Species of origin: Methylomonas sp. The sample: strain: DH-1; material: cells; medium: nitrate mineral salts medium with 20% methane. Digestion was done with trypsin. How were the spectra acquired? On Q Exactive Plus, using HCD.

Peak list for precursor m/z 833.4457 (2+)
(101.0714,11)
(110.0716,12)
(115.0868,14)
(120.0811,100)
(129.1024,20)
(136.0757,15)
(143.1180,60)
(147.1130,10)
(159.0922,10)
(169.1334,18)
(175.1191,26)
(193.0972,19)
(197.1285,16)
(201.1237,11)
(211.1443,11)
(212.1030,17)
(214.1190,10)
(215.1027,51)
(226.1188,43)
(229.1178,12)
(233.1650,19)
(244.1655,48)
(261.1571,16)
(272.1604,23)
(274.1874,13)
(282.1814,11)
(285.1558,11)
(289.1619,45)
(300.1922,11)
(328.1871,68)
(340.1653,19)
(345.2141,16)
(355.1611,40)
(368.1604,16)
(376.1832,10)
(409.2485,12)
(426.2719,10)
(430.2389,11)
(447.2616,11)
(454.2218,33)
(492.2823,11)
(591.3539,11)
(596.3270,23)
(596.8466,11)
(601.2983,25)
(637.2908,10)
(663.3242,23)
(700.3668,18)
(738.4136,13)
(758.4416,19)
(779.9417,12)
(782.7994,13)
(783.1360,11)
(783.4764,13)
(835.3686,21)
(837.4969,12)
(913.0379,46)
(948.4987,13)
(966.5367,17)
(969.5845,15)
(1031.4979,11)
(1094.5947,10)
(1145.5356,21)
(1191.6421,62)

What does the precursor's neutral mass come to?
Evaluating 2 × (m/z − 1.00728) gives 1664.877 Da.

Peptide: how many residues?
Number of residues: 14.

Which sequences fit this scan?
VDLFPQEVFVFTPK
P(correct): 99%

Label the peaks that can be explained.
immonium F at 120.0811; b3 at 328.1871; y10 at 1191.6421; b2 at 215.1027; y2 at 244.1655; internal PQE at 355.1611; internal PQEVF at 601.2983; y10++ at 596.3270; y1-H2O at 129.1024; b6 at 700.3668; y8 at 966.5367; y3 at 345.2141; y6 at 738.4136; immonium Q at 101.0714; a3 at 300.1922; y4 at 492.2823; y5 at 591.3539; y9 at 1094.5947; y1 at 147.1130

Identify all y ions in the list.
y1, y2, y3, y4, y5, y6, y8, y9 and y10.

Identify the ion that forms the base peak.
That's immonium F at m/z 120.0811, in other words the immonium ion of phenylalanine.

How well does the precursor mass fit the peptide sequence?
Calc. m/z 833.4480, error -2.7 ppm.